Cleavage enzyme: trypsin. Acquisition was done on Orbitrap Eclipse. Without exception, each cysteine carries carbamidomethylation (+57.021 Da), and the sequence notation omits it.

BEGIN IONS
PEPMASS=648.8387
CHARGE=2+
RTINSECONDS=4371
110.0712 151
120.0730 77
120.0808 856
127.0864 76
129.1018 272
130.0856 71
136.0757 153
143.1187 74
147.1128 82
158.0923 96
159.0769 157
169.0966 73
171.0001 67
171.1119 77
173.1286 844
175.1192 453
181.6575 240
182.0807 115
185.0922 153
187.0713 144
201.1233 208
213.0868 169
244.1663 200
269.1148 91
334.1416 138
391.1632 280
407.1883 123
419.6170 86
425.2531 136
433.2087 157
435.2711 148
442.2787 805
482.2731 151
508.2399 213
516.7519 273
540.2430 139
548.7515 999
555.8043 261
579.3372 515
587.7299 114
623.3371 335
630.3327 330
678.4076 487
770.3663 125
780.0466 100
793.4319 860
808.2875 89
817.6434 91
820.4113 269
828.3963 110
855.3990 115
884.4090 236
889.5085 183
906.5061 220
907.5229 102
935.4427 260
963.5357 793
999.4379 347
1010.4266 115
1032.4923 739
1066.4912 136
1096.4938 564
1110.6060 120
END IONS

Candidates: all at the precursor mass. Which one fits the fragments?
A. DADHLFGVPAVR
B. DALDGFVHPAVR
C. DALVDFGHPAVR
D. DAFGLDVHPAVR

Chosen: D (DAFGLDVHPAVR).

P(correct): 99%
Peak identities: 110.07 (immonium H) | 120.08 (immonium F) | 143.12 (GL-CO internal) | 158.09 (y1-NH3) | 159.08 (a2) | 169.10 (PA internal) | 171.11 (GL internal) | 175.12 (y1) | 187.07 (b2) | 334.14 (b3) | 391.16 (b4) | 425.25 (y4-NH3) | 433.21 (FGLD internal) | 442.28 (y4) | 482.27 (y9++) | 555.80 (y10++) | 579.34 (y5) | 678.41 (y6) | 793.43 (y7) | 855.40 (b8) | 906.51 (y8) | 963.54 (y9) | 1110.61 (y10)
Probable co-eluting peptide: TVPDNM(ox)GMLFR (2+), giving 201.12 (b2) | 435.27 (y3) | 623.34 (y5) | 770.37 (y6) | 884.41 (y7) | 999.44 (y8) | 1096.49 (y9)